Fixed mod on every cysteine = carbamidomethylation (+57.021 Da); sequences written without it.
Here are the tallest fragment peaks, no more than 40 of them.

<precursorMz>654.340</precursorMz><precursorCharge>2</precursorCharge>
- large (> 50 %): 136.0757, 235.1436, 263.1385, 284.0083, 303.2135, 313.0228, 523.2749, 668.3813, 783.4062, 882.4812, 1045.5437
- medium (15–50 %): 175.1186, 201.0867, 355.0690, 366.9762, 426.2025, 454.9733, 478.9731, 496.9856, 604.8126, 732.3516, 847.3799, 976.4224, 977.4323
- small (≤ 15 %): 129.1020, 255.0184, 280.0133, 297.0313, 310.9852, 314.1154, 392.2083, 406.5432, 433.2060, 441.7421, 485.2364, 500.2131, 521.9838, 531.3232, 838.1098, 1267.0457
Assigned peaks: {"imm. Y": 136.0757, "y1": 175.1186, "a2": 235.1436, "b2": 263.1385, "y2": 303.2135, "y6^2": 392.2083, "b3": 426.2025, "y7^2": 441.7421, "y8^2": 523.2749, "y4": 531.3232, "y9^2": 604.8126, "y5": 668.3813, "y6": 783.4062, "y7": 882.4812, "y8": 1045.5437}
Call: VYYVDHVEKR, confident, 99%
Chemical formula: C60H90N16O17; Calculated mass: 1306.6670 Da; Share of listed intensity explained: 57%; Cleavages seen: 8 of 9; Observed mass: 1306.665 Da; Stretches of unproven order: V7-E8

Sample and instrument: Sample: Homo sapiens. Proteolytic enzyme: trypsin. Fragmentation was done with HCD.